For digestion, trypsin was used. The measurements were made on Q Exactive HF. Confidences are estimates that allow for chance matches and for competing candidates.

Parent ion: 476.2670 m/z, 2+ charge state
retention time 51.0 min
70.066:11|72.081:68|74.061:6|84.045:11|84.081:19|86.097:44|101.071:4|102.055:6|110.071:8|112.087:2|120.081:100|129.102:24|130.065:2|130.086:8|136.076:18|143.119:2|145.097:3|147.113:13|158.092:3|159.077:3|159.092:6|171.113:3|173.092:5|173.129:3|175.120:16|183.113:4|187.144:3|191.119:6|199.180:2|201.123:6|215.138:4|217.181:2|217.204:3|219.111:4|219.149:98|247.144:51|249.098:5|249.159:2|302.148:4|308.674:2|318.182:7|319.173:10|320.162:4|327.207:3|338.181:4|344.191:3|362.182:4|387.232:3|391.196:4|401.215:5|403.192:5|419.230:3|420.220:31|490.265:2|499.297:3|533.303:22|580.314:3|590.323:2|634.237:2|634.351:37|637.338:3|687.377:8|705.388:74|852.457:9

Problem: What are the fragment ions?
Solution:
| m/z | ion |
|---|---|
| 175.120 | y1 |
| 705.388 | y7 |
| 852.457 | y8 |
| 247.144 | b2 |
| 391.196 | b4 |
| 490.265 | b5 |
| 158.092 | y1-NH3 |
| 687.377 | y7-H2O |
| 344.191 | y7-H2O++ |
| 219.149 | a2 |
| 173.129 | SL-CO internal |
| 183.113 | SL-H2O internal |
| 201.123 | SL internal |
| 72.081 | V immonium |
| 86.097 | L/I immonium |
| 112.087 | R-NH3 immonium |
| 120.081 | F immonium |

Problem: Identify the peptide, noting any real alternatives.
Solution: VFSGVSSLR - strong